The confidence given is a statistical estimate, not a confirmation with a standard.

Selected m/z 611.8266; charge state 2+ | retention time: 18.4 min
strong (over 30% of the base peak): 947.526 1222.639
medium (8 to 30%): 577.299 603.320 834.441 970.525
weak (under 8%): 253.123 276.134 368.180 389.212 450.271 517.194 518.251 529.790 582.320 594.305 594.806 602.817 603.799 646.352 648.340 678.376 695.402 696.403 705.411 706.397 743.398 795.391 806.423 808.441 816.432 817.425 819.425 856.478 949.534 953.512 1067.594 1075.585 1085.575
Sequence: FQIEKPLNPH
Estimated probability: 0.99
Intensity explained: 51%
Bond coverage: 9 of 9
From protein: Succinate dehydrogenase assembly factor 2, mitochondrial (PDIGIT_LOCUS6094, A0A9W4UCX0)
Taxon: Periconia digitata
Precursor neutral mass: 1221.639 Da
Specificity: one end was not made by the enzyme
Order taken from the database: none
Marked peaks:
ion	m/z
y2+	253.123
y5+	577.299
y6+	705.411
y7+	834.441
y8+	947.526
y9+	1075.585
b2+	276.134
b3+	389.212
b4+	518.251
b5+	646.352
b6+	743.398
b7+	856.478
b8+	970.525
b9+	1067.594
y7-H2O+	816.432
y7-NH3+	817.425
y9-NH3++	529.790
b8-NH3+	953.512
p-H2O++	602.817
p-NH3++	603.320

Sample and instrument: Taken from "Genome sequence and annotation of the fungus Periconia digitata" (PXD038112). The material is from Periconia digitata. Experimental condition: strain: Y3 (CNCM I-4278); material: mycelium. The peptides result from digestion with trypsin. The experiment used timsTOF Pro as its mass spectrometer.